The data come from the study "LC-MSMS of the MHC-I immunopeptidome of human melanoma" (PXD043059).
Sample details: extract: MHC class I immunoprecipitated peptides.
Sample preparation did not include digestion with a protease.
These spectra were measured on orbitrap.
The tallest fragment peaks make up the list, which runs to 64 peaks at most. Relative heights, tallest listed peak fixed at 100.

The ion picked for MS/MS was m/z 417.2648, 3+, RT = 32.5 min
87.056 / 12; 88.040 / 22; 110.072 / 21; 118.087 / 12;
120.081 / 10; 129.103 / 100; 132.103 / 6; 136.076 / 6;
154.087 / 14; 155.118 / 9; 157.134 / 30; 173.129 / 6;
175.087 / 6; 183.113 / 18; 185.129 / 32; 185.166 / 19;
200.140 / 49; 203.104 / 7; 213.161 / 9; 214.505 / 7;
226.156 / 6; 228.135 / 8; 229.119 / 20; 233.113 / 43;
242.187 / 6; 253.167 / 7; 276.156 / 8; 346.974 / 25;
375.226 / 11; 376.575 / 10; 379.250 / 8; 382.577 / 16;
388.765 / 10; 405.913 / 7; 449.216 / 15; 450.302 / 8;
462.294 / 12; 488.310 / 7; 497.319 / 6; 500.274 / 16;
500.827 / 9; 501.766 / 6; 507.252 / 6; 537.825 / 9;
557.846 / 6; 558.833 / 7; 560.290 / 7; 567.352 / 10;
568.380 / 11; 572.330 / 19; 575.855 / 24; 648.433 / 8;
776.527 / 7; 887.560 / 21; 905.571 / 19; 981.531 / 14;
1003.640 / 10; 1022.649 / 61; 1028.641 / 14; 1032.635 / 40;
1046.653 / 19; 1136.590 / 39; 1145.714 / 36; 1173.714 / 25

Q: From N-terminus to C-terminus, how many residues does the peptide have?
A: Length: 10 residues.

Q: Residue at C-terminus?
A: V, that is, valine.

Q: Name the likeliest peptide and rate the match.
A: NLIRHKLKEV (99%)

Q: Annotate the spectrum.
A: a1 (87.056); immonium H (110.072); y1 (118.087); a2 (200.140); b2 (228.135); y2-18 (229.119); y3 (375.226); y9(3+) (379.250); y4 (488.310); b4 (497.319); b9-18(2+) (557.846); y8 (1022.649)